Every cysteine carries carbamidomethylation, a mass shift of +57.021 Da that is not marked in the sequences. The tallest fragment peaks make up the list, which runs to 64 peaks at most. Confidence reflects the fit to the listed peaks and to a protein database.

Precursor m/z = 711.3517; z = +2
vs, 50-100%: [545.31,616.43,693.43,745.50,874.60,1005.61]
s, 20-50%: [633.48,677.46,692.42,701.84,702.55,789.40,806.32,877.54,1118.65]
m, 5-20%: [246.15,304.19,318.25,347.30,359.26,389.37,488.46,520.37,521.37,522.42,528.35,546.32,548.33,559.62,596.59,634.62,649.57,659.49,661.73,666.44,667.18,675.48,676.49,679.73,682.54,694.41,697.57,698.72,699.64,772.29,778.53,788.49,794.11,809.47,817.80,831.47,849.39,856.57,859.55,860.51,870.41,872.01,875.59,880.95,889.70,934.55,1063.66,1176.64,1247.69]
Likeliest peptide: VGFLMEEAGELAR
Confidence: almost certain, 99%
Other contenders: none
Elemental formula: C62H100N16O20S; Error: -9.3 ppm; Explained intensity: 61%; Backbone bonds with an ion: 11 of 12; Protein's organism: Bacillus subtilis; Neutral mass: 1420.689 Da; Stretches of unproven order: V1-G2
Identified fragments: 246.15 [y2], 304.19 [b3], 359.26 [y3], 389.37 [a4], 488.46 [y4], 520.37 [a5], 528.35 [y5-NH3], 545.31 [y5], 546.32 [y5 isotope], 548.33 [b5], 559.62 [y10++], 616.43 [y6], 633.48 [y11++], 659.49 [b6-H2O], 677.46 [b6], 702.55 [precursor-H2O++], 745.50 [y7], 778.53 [a7], 788.49 [b7-H2O], 856.57 [y8-H2O], 859.55 [b8-H2O], 874.60 [y8], 875.59 [y8 isotope], 877.54 [b8], 934.55 [b9], 1005.61 [y9], 1063.66 [b10], 1118.65 [y10], 1176.64 [b11], 1247.69 [b12]

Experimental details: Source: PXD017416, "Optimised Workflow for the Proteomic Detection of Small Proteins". In terms of species, the sample is from Bacillus subtilis subsp. subtilis str. 168. Digest: trypsin. Fragmentation = CID. MS2 resolution: low (0.5 m/z tolerance).